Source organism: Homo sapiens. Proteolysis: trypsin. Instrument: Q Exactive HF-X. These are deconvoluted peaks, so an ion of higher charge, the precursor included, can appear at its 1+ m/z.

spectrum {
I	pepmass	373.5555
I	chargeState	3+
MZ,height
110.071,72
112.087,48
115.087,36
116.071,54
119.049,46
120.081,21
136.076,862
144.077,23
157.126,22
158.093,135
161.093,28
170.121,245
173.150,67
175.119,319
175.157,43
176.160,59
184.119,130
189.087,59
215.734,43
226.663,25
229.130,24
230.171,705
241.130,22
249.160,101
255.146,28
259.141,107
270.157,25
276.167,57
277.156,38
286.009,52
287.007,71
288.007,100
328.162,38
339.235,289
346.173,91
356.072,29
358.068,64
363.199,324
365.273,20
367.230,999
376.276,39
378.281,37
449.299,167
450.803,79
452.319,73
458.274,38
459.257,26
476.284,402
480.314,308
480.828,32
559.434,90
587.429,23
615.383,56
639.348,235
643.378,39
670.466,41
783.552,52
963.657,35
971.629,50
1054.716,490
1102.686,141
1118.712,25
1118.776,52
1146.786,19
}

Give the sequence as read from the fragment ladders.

The uncharged mass of the precursor at m/z 373.5555 (3+) is 1117.645 Da.

y ladder, read from the C-terminal end, beginning with water plus a proton (19.018):
y1 175.119: +156.101 = R
y2 276.167: +101.048 = T
y3 363.199: +87.032 = S
y4 476.284: +113.085 = L/I
y5 639.348: +163.064 = Y
Gap from the last y ion to MH+: 479.30 = maybe H + L/I, after taking off the terminal +229.16; order not shown

b ions, from the N-terminus, starting at a proton (1.007):
b1 367.230: +366.223 = H with the terminal +229.16
b2 480.314: +113.084 = L/I
b3 643.378: +163.064 = Y

The match is [TMT6plex]-HIYLSTR (calculated mass 1117.645 Da). The ladders do not distinguish L from I.

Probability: 99%
Annotation: imm H (110.071), imm R-NH3 (112.087), imm Y (136.076), y1-NH3 (158.093), int ST-CO (161.093), y1 (175.119), b1^2+ (184.119), int ST (189.087), cleaved tag (230.171), int IY-CO (249.160), y2-NH3 (259.141), y2 (276.167), int IY (277.156), a1 (339.235), y3-NH3 (346.173), y3 (363.199), b1 (367.230), a2 (452.319), y4-H2O (458.274), y4-NH3 (459.257), y4 (476.284), b2 (480.314), a3 (615.383), y5 (639.348), b3 (643.378)